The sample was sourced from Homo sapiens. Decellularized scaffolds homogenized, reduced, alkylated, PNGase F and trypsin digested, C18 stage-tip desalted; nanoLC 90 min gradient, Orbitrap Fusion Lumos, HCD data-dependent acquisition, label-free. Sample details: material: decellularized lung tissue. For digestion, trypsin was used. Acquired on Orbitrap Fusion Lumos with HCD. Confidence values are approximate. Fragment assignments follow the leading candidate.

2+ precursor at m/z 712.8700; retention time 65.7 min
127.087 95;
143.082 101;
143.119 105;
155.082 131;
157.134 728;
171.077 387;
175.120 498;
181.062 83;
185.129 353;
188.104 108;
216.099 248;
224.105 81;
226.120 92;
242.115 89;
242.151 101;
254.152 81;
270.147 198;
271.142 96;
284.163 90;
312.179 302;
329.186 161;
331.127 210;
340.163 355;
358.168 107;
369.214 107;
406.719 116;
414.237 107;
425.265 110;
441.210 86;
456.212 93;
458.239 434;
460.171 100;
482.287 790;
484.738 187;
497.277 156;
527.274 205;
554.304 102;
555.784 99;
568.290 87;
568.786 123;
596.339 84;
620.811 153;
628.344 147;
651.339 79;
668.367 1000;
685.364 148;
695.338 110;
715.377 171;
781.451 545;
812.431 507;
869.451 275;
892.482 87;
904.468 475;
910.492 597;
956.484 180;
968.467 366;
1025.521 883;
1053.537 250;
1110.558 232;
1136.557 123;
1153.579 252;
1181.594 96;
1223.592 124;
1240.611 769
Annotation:
157.134 → a2
175.120 → y1
185.129 → b2
188.104 → internal SQ-CO
216.099 → internal SQ
254.152 → b3-H2O
312.179 → y2
329.186 → internal LSQ
331.127 → internal SQD
425.265 → y3
460.171 → internal SQDE
482.287 → y4
568.290 → y9-H2O++
568.786 → y9-NH3++
620.811 → y10++
651.339 → y5-NH3
668.367 → y5
781.451 → y6
892.482 → y7-H2O
910.492 → y7
1025.521 → y8
1136.557 → y9-NH3
1153.579 → y9
1223.592 → y10-NH3
1240.611 → y10
Match: ALSQDELWGLHR (almost certain, 99%)
Modifications: none | Theoretical neutral mass: 1423.7208 Da | Precursor error: +3.3 ppm | Matched intensity: 55% | Cleavages seen: 10 of 11 | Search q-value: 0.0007 | Species: Homo sapiens | Neutral mass: 1423.725 Da